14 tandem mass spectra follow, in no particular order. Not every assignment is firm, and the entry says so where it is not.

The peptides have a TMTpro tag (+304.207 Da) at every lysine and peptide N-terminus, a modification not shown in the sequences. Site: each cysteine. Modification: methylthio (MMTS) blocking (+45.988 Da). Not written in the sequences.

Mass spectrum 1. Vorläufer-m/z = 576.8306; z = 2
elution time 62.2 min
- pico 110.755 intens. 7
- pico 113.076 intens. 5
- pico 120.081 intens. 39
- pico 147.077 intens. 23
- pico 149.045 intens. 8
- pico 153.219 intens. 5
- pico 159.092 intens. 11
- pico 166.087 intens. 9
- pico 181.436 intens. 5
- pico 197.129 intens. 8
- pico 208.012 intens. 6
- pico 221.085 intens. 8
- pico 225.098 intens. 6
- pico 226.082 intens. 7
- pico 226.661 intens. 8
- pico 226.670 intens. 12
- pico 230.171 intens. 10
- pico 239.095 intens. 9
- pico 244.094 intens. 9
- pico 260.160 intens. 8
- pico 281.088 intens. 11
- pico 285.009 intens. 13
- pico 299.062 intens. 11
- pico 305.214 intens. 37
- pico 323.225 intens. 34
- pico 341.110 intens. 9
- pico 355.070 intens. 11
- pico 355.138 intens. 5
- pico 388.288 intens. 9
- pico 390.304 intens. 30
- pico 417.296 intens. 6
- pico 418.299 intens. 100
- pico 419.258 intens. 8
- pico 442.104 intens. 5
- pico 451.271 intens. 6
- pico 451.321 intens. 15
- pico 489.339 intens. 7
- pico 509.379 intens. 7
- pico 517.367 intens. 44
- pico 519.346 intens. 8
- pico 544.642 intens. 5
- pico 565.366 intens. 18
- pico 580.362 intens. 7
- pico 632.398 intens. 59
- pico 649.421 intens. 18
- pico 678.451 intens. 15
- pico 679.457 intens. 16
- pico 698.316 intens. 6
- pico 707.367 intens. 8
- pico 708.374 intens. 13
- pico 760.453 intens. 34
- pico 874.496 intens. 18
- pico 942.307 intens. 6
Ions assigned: imm F 120.081, y1 166.087, internal DQ 244.094, whole tag 305.214, a1 390.304, b1 418.299, b2 517.367, b3 632.398, b4 760.453, b5 874.496
Peptide call: LVDQNIF
Est. probability: 98%

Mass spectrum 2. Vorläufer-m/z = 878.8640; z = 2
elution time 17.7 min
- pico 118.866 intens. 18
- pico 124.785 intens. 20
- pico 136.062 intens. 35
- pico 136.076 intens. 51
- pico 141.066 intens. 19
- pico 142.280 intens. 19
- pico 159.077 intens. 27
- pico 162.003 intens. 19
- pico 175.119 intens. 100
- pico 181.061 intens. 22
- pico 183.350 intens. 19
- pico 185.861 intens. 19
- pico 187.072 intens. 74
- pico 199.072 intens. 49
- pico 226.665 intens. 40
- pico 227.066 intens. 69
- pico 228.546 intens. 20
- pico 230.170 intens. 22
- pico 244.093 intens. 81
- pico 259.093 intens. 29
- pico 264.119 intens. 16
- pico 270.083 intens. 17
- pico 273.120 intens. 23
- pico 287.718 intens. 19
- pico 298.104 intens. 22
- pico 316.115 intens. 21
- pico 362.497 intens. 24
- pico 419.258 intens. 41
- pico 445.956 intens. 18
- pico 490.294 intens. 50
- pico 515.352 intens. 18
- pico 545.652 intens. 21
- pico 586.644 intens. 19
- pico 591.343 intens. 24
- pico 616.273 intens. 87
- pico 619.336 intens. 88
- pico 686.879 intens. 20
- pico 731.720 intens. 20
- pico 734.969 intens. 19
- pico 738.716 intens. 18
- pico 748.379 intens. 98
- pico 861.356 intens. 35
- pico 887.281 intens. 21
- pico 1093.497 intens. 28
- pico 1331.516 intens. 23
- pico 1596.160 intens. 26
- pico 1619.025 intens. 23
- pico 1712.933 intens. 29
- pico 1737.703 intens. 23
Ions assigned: y2-H2O 244.093, internal EGE-H2O 298.104, internal EGE 316.115, b1 419.258, b2 490.294, a3 591.343, b3 619.336, b4 748.379, b7 1093.497
Peptide call: NAEEESESEGEEN
Est. probability: 65%

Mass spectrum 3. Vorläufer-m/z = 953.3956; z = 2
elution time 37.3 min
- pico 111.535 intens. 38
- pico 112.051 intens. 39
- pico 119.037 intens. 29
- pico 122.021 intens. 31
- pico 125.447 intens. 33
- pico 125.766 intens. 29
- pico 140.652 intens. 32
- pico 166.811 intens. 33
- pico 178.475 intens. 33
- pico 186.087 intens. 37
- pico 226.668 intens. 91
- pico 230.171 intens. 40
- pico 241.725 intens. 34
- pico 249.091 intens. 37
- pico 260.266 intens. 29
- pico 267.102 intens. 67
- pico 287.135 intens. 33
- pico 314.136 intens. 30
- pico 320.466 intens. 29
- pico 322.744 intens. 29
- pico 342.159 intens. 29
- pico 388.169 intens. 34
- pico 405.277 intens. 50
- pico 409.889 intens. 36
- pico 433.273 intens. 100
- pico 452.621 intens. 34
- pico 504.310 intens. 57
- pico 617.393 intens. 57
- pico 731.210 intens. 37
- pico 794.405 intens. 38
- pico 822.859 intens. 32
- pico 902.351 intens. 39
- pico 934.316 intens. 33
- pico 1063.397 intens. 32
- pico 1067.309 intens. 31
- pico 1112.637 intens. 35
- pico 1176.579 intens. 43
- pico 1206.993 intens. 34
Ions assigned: y2-H2O 249.091, y2 267.102, internal QTG 287.135, a1 405.277, b1 433.273, b2 504.310, b3 617.393
Peptide call: QAIDDDCNQTGQM(ox)T
Est. probability: 50%

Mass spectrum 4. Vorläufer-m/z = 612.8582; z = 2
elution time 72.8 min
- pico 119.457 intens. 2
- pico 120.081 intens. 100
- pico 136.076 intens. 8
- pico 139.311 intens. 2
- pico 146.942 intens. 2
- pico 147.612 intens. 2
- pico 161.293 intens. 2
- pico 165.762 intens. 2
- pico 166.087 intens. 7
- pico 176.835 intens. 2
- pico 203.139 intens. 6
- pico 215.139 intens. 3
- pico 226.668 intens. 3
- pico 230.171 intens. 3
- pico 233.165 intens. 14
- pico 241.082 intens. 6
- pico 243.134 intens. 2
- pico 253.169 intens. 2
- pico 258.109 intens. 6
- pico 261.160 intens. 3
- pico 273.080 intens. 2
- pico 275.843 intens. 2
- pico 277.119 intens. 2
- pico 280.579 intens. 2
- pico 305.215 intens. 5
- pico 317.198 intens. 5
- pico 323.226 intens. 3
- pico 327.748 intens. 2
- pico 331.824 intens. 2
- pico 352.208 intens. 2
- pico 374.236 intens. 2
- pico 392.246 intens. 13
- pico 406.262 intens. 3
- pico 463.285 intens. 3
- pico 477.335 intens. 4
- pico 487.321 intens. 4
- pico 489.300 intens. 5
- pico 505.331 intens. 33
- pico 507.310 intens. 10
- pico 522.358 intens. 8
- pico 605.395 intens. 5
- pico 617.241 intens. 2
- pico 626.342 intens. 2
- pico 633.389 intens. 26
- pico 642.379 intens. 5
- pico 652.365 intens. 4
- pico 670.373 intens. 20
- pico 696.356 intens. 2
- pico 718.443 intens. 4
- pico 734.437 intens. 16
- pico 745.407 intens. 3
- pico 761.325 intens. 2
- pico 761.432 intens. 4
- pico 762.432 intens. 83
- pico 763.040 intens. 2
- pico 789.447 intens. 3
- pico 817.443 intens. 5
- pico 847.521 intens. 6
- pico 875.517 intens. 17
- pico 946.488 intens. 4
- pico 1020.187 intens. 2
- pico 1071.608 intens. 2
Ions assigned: imm F 120.081, y2 203.139, internal EL-CO 215.139, internal LF-CO 233.165, internal EL 243.134, internal QE 258.109, internal LF 261.160, whole tag 305.215, b1 392.246, a2 477.335, b2-H2O 487.321, b2 505.331, a3 605.395, b3 633.389, a4 734.437, b4-NH3 745.407, b4 762.432, a5 847.521, b5 875.517
Peptide call: SLQELFLA
Est. probability: 98%

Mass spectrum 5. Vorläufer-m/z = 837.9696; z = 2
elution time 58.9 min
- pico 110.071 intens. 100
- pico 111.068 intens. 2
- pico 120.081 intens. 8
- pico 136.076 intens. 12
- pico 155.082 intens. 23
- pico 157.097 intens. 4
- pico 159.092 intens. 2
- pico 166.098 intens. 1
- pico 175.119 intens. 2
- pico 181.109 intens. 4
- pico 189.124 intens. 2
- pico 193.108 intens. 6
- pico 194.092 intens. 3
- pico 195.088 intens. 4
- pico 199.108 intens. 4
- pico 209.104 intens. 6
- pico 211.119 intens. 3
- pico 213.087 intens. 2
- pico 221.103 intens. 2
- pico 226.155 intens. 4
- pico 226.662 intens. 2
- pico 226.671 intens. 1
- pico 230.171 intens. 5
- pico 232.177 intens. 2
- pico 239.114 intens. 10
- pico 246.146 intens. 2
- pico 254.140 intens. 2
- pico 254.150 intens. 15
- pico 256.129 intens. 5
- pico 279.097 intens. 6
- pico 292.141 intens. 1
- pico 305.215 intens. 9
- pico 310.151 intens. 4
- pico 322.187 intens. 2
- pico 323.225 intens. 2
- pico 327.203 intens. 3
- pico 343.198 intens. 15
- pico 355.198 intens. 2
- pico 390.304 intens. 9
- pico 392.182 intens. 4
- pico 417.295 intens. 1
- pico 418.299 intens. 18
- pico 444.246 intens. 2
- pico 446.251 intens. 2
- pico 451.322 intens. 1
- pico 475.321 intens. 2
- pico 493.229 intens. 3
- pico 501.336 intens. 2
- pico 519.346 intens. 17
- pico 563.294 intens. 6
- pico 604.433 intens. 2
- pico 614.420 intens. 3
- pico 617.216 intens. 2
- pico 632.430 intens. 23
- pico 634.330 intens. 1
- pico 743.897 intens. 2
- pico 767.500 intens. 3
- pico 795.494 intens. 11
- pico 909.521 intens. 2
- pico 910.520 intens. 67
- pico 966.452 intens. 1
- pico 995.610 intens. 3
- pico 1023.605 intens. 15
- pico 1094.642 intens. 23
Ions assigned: imm H 110.071, imm Y 136.076, internal PG 155.082, internal GV 157.097, internal AH-CO 181.109, y2 189.124, internal TP 199.108, internal AH 209.104, internal HT-CO 211.119, internal HT-H2O 221.103, internal HT 239.114, y3 246.146, internal PGV 254.150, internal TPG 256.129, internal YD 279.097, internal AHT-H2O 292.141, whole tag 305.215, internal AHT 310.151, internal IAH 322.187, y4 343.198, internal TPGV 355.198, a1 390.304, internal LYD 392.182, b1 418.299, y5 444.246, internal TLYD 493.229, b2-H2O 501.336, b2 519.346, y6-H2O 563.294, a3 604.433, b3-H2O 614.420, b3 632.430, y7-H2O 634.330, a4 767.500, b4 795.494, b5 910.520, a6 995.610, b6 1023.605, b7 1094.642
Peptide call: LTLYDIAHTPGVA
Est. probability: 99%

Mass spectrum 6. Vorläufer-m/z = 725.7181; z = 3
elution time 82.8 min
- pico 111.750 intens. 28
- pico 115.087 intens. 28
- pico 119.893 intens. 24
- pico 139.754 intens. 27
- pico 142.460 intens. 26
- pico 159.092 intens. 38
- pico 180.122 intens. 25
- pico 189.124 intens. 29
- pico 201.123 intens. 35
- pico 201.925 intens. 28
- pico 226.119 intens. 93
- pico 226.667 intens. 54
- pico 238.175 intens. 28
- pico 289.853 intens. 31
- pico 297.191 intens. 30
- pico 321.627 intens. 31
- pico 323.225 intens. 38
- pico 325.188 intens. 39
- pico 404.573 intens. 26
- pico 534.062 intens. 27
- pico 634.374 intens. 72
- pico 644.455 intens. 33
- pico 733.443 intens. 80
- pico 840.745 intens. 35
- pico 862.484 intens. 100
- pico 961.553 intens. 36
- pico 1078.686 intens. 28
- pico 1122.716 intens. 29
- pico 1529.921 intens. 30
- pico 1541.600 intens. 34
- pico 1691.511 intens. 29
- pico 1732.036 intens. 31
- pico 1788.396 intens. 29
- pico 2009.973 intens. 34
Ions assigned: imm W 159.092, y2 189.124, internal VPQ 325.188, b3 634.374, b4 733.443, b5 862.484, b6 961.553
Peptide call: ETVVEVPQVTWEDIGGL
Est. probability: 90%

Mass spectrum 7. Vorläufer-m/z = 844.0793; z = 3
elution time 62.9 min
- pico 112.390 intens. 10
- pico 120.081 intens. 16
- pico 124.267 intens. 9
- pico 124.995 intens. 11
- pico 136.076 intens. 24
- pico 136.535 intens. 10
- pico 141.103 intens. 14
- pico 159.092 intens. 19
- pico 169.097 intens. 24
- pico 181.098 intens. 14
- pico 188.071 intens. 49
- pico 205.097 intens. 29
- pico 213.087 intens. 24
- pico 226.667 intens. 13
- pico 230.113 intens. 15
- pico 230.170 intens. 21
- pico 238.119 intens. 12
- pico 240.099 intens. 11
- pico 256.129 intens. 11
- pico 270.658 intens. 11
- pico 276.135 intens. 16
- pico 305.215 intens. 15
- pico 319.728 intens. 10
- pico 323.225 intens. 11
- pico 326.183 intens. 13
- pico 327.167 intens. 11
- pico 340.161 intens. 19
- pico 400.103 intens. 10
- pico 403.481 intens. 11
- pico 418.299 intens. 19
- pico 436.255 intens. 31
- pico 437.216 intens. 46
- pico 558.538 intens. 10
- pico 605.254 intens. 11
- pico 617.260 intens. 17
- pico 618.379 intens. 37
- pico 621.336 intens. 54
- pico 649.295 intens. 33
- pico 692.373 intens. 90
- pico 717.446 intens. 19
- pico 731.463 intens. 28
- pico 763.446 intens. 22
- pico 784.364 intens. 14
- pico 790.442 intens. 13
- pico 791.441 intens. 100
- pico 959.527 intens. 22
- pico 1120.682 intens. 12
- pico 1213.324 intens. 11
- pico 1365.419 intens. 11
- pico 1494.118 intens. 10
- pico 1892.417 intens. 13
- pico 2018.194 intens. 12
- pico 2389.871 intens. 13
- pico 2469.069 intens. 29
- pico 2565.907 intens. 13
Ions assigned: imm Y 136.076, imm W 159.092, y1 205.097, internal TGA 230.113, internal PTG-H2O 238.119, internal PTG 256.129, y2 276.135, whole tag 305.215, internal APTG 327.167, internal PGGQ 340.161, b1 436.255, internal PPGGQ 437.216, internal PDYSAA 605.254, b3 621.336, b4 692.373, a5 763.446, b5 791.441, b7 959.527
Peptide call: MGQAVPAPTGAPPGGQPDYSAAW
Est. probability: 90%

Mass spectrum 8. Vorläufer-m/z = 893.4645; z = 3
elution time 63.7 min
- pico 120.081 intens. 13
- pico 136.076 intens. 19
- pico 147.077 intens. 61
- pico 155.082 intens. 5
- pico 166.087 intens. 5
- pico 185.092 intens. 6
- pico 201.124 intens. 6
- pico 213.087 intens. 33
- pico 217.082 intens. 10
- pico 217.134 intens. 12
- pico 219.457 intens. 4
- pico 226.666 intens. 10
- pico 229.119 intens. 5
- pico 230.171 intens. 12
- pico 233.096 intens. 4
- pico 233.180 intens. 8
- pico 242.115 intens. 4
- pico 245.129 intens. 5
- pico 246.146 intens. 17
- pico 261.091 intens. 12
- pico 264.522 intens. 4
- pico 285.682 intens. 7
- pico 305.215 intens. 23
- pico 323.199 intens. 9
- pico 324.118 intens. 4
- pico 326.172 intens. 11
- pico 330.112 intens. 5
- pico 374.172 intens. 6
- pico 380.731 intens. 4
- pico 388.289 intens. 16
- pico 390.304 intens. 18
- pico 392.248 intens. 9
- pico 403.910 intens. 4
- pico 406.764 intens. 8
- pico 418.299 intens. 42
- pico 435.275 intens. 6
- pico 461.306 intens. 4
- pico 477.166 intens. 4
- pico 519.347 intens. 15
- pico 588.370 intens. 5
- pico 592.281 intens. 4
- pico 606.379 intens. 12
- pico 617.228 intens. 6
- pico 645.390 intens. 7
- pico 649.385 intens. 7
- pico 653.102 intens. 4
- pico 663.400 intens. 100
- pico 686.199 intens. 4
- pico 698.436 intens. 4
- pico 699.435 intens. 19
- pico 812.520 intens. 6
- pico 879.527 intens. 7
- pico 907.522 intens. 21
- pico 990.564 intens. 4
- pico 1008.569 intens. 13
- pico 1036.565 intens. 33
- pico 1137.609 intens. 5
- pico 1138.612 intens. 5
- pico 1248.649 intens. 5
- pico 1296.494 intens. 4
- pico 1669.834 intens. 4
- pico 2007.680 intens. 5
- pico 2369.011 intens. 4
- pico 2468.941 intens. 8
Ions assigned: imm F 120.081, imm Y 136.076, y1 147.077, internal GP 155.082, internal PD-CO 185.092, internal PD 213.087, internal SE 217.082, internal PF-CO 217.134, y2-NH3 229.119, internal EM-CO 233.096, internal SGP 242.115, internal PF 245.129, y2 246.146, internal EM 261.091, whole tag 305.215, internal PDL 326.172, internal PFE 374.172, a1 390.304, b1 418.299, internal SEME 477.166, b2 519.347, b3-H2O 588.370, b3 606.379, b4-H2O 645.390, internal KSE 649.385, b4 663.400, a6 879.527, b6 907.522, a7 1008.569, b7 1036.565, b9 1248.649
Peptide call: ITSGPFEPDLYKSEMEVQ
Est. probability: 99%

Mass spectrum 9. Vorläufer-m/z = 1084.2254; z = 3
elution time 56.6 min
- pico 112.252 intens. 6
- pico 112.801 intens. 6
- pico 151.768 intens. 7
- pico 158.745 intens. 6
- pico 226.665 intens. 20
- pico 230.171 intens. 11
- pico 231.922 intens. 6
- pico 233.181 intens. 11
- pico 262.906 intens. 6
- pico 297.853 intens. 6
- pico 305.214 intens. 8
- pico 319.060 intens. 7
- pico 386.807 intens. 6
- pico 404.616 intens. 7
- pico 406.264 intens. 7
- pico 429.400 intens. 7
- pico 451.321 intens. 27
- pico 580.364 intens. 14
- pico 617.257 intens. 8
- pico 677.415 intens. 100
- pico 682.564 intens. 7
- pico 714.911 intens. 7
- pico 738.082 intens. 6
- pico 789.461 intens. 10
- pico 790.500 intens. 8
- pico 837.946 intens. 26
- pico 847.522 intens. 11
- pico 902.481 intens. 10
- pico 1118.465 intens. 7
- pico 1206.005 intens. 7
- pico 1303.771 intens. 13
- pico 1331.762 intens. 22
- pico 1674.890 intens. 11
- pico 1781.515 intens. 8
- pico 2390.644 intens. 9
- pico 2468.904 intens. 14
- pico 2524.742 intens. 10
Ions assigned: whole tag 305.214, b1 406.264, y1 451.321, y2 580.364, y3 677.415, b10^2+ 714.911, b4-NH3 789.461, y4 790.500, b12^2+ 837.946, y5 847.522, a9 1303.771, b9 1331.762, b12 1674.890
Peptide call: TFPRPVTVEPMDQLDDEEGLPEK
Est. probability: 90%

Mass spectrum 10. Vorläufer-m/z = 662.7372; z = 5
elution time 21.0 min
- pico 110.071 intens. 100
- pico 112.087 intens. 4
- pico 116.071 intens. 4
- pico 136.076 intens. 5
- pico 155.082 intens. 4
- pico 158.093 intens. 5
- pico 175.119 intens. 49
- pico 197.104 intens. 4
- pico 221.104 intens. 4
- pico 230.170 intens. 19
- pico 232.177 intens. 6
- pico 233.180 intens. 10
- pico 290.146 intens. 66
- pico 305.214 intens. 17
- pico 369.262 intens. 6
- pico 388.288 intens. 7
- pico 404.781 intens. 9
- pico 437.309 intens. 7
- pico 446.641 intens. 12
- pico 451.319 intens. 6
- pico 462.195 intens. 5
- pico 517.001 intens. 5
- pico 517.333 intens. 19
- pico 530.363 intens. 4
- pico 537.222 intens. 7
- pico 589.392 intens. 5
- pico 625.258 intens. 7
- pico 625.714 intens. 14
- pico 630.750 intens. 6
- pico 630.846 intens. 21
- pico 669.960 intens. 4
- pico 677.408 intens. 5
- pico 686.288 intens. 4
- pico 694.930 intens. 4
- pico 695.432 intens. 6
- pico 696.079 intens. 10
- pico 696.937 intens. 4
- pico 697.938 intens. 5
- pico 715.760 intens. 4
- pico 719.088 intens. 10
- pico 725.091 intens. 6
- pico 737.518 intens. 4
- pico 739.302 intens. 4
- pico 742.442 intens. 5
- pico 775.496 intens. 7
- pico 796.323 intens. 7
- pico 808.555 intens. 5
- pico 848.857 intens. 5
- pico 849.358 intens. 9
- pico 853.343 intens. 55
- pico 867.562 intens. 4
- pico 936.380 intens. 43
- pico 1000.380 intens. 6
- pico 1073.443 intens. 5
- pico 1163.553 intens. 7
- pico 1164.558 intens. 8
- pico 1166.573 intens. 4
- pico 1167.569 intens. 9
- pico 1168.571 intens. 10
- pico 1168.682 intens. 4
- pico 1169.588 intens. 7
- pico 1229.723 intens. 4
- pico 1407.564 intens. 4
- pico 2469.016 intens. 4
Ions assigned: imm H 110.071, imm R-NH3 112.087, imm Y 136.076, internal GP 155.082, y1-NH3 158.093, y1 175.119, y2 290.146, whole tag 305.214, b1^2+ 369.262, b2^2+ 404.781, b4^3+ 446.641, y4 462.195, b6^3+ 517.333, internal PK 530.363, y5 625.258, b11^3+ 625.714, b14^3+ 696.079, b15^3+ 725.091, b1 737.518, y6 739.302, internal PKPD 742.442, b6^2+ 775.496, y7 796.323, b2 808.555, y8 853.343, y9-CH4SO 936.380, y9 1000.380, y10-CH4SO 1073.443
Peptide call: KAPKPDGPGGGPGGSHM(ox)GGNYGDDR
Est. probability: 99%

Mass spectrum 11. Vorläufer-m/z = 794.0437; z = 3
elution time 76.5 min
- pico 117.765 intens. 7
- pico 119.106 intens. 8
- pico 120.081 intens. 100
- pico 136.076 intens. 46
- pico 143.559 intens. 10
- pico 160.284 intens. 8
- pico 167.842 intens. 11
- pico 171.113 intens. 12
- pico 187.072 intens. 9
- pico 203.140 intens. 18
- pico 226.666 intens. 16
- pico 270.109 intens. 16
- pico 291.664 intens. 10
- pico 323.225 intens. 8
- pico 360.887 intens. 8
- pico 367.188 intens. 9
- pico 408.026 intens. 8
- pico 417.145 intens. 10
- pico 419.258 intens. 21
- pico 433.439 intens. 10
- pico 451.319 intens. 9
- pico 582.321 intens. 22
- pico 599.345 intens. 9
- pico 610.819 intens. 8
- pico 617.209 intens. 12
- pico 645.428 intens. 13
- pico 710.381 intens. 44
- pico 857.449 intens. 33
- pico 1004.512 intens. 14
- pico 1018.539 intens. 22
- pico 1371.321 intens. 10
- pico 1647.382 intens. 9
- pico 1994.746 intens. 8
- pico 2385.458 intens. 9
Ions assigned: imm F 120.081, imm Y 136.076, internal IG 171.113, internal GE 187.072, y2 203.140, internal PDG 270.109, b1 419.258, b2 582.321, b3 710.381, b4 857.449, b5 1004.512
Peptide call: NYQFFIGENM(ox)NPDGMVAL
Est. probability: 55%
Lower-ranked matches: NYQFFIGENMNPDGM(ox)VAL [35%]
Too few site-determining ions to place the modification firmly.

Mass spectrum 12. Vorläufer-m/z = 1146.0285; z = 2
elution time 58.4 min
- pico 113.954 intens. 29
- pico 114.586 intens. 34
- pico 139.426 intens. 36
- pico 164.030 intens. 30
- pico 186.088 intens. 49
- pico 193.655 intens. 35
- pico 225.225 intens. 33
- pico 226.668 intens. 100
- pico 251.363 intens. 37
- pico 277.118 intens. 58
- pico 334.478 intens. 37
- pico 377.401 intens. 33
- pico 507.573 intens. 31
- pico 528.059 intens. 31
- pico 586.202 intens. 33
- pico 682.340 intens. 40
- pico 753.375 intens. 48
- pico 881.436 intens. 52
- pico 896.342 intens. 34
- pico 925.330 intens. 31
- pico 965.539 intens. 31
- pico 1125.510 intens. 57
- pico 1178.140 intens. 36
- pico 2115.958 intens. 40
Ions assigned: y2-NH3 277.118, b3 682.340, b4 753.375, b5 881.436, b7 1125.510
Peptide call: M(ox)TEAQEDGQSTSELIGQF
Est. probability: 60%

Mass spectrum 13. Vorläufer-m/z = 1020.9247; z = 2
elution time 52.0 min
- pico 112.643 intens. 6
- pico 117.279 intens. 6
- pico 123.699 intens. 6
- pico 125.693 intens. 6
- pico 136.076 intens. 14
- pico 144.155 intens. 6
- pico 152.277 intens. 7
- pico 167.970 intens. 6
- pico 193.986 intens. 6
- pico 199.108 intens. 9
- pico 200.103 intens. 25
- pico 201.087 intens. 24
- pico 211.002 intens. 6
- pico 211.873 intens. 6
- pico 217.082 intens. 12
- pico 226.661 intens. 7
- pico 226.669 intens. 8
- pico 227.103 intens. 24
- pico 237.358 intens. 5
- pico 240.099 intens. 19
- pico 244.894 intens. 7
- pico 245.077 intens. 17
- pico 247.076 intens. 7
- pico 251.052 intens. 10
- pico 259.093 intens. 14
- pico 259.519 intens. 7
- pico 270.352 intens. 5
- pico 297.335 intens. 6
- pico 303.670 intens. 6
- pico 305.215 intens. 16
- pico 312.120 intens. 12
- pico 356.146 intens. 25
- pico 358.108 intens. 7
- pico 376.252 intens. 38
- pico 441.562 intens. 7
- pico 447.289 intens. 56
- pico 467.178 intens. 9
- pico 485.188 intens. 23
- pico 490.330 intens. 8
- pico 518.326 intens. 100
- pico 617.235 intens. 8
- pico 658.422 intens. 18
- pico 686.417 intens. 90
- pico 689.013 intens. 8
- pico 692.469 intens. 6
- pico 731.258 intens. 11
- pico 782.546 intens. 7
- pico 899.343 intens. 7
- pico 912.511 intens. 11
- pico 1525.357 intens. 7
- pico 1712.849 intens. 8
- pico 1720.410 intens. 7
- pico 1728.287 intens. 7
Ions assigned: internal PE-CO 199.108, y2-H2O 200.103, y2-NH3 201.087, internal DE-CO 217.082, internal PE 227.103, internal DE 245.077, internal MD 247.076, internal EE 259.093, whole tag 305.215, internal PEE 356.146, b1 376.252, b2 447.289, internal PEEE 485.188, a3 490.330, b3 518.326, a5 658.422, b5 686.417, internal PEEEMD 731.258, b7 912.511
Peptide call: AAAPAPEEEMDECEQA
Est. probability: 70%

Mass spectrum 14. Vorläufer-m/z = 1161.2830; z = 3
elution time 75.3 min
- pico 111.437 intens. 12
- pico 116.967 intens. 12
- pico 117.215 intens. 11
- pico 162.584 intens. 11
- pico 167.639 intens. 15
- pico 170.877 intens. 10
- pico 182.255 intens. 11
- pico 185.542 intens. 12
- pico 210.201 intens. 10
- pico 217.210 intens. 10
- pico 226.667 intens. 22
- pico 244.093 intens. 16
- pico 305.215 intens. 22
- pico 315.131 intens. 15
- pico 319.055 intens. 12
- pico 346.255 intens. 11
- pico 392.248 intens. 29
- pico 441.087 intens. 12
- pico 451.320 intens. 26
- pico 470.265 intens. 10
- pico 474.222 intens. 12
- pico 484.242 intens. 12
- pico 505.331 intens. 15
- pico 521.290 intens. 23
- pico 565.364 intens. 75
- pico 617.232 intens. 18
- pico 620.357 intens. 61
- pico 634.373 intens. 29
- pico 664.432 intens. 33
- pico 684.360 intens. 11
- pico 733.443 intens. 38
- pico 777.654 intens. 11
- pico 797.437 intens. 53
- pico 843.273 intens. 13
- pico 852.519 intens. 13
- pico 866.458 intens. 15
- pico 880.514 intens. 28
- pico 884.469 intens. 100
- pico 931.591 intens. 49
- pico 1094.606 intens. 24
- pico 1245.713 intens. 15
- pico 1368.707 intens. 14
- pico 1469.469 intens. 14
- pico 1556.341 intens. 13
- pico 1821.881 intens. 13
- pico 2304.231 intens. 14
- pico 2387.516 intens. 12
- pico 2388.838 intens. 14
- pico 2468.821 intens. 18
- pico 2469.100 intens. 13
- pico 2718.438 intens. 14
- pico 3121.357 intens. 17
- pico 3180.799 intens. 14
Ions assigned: internal NE 244.093, whole tag 305.215, internal NEA 315.131, b1 392.248, y1 451.320, internal PLSGE 484.242, b2 521.290, y2 565.364, b3 634.373, y3 664.432, b4 797.437, b5-H2O 866.458, b5 884.469, y6 931.591, b7 1094.606, y9 1245.713
Peptide call: SELYSPLSGEVTEINEALAENPGLVNK
Est. probability: 90%

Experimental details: The sample was taken from Homo sapiens. Experimental condition: strain: LNCaP; material: nuclear lysate. The proteins were cleaved with trypsin. These are HCD spectra acquired on Orbitrap Exploris 480.